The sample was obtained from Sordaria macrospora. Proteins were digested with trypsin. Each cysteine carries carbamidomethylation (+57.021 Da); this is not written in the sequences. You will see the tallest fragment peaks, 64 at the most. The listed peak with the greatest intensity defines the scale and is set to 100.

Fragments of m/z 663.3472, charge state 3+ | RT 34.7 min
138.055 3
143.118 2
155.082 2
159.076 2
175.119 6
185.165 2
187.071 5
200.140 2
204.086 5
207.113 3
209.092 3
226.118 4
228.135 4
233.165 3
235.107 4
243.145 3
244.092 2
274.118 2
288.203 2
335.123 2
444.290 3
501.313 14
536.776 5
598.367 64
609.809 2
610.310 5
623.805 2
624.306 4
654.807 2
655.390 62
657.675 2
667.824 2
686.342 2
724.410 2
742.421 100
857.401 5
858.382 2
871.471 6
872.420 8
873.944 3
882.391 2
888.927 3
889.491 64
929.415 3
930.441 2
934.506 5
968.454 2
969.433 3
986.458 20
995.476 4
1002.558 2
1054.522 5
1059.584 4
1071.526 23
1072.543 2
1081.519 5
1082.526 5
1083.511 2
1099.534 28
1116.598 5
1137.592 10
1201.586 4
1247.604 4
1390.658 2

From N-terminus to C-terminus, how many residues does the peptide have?
20 residues long.

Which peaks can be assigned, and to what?
175.119	y1+
288.203	y2+
444.290	y4+
501.313	y5+
598.367	y6+
655.390	y7+
742.421	y8+
889.491	y9+
1002.558	y10+
1059.584	y11+
1116.598	y12+
243.145	b2+
686.342	b6+
872.420	b8+
929.415	b9+
986.458	b10+
1099.534	b11+
623.805	b12++
1390.658	b14+
724.410	y8-H2O+
871.471	y9-H2O+
226.118	b2-NH3+
968.454	b10-H2O+
969.433	b10-NH3+
1081.519	b11-H2O+
1082.526	b11-NH3+
657.675	precursor-NH3+++
155.082	internal GP
159.076	internal GE-CO
187.071	internal GE
207.113	internal FS-CO
228.135	internal GGL
235.107	internal FS
244.092	internal GEG

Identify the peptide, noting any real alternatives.
1. NKKGEEGEGGLFSGPGGVLR 99%

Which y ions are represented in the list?
y1, y2, y4, y5, y6, y7, y8, y9, y10, y11 and y12.

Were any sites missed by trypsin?
The count is 2, after K2 and K3.